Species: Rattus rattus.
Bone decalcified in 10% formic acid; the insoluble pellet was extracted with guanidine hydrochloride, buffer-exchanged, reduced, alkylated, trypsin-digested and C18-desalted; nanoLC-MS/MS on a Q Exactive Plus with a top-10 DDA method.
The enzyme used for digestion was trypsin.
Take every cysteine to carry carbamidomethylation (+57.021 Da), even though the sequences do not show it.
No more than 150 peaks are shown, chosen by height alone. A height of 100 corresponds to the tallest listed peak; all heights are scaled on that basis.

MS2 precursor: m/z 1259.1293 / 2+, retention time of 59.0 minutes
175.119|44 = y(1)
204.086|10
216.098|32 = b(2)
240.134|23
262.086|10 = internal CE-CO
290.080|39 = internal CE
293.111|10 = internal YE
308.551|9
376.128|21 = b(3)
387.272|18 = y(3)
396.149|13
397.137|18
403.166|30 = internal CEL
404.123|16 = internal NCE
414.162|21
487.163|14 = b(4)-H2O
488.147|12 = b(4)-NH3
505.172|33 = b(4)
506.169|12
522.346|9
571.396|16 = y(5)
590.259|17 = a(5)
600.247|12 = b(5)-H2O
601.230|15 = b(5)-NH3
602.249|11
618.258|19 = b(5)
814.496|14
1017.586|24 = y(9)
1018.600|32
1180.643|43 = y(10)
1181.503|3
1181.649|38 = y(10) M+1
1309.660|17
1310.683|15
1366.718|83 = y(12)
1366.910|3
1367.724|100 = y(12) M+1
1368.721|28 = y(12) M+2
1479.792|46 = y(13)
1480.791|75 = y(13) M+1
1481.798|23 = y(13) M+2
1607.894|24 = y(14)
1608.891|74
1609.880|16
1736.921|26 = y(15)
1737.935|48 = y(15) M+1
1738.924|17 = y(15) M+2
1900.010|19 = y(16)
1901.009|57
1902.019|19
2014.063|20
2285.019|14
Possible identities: {"TNCELYEKLGEYGFQNAILVR": "99%"}
Mods: only the fixed ones | Formula: C112H173N29O35S | Calculated monoisotopic mass: 2516.2370 Da | Error: +2.8 ppm | Matched intensity: 70% | Bond coverage: 13 of 20 | Residues the ladder does not order: T1-N2, G10-E11, G13-N16, A17-I18, L19-V20